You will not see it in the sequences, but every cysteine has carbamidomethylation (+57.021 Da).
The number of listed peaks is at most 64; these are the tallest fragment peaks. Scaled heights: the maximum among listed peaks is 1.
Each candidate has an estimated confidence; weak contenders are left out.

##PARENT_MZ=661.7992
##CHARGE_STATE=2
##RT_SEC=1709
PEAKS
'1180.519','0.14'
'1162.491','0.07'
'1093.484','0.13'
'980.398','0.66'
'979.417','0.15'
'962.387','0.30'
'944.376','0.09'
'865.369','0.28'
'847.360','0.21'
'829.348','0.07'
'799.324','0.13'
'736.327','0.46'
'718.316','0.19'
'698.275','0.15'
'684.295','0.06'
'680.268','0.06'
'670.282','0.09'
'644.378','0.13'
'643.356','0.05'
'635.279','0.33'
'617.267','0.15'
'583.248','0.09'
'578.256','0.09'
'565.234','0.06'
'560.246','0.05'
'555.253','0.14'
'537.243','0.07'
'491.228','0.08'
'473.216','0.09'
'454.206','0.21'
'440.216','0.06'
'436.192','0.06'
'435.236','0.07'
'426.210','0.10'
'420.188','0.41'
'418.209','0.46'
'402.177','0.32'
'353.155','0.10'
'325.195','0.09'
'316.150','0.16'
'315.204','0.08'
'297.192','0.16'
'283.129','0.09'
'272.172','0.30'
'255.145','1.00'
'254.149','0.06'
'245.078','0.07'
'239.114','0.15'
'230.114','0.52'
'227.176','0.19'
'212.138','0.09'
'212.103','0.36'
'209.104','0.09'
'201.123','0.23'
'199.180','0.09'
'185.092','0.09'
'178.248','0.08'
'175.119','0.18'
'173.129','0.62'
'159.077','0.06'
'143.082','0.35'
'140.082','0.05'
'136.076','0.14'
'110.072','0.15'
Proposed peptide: AASLN(deam)ETGSAHTY
Confidence: 98%
Next best: n/a
Calculated monoisotopic mass: 1321.5786 Da | Matched intensity: 60% | Backbone bonds with an ion: 10 of 12 | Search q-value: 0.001
Peak annotations: 283.129 -> y2, 420.188 -> y3, 491.228 -> y4, 578.256 -> y5, 635.279 -> y6, 736.327 -> y7, 865.369 -> y8, 980.398 -> y9, 1093.484 -> y10, 1180.519 -> y11, 143.082 -> b2, 230.114 -> b3, 402.177 -> y3-H2O, 473.216 -> y4-H2O, 560.246 -> y5-H2O, 617.267 -> y6-H2O, 718.316 -> y7-H2O, 847.360 -> y8-H2O, 962.387 -> y9-H2O, 212.103 -> b3-H2O, 440.216 -> b5-H2O, 159.077 -> internal AS, 173.129 -> internal SL-CO, 201.123 -> internal SL, 209.104 -> internal AH, 239.114 -> internal HT, 245.078 -> internal N(deam)E, 316.150 -> internal SLN(deam), 353.155 -> internal GSAH, 110.072 -> immonium H, 136.076 -> immonium Y

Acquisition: Material from Moorella thermoacetica ATCC 39073 was analysed. Conditions of this sample: strain: ATCC 39073. Digested with trypsin. Acquisition details: instrument Orbitrap Fusion Lumos, fragmentation HCD.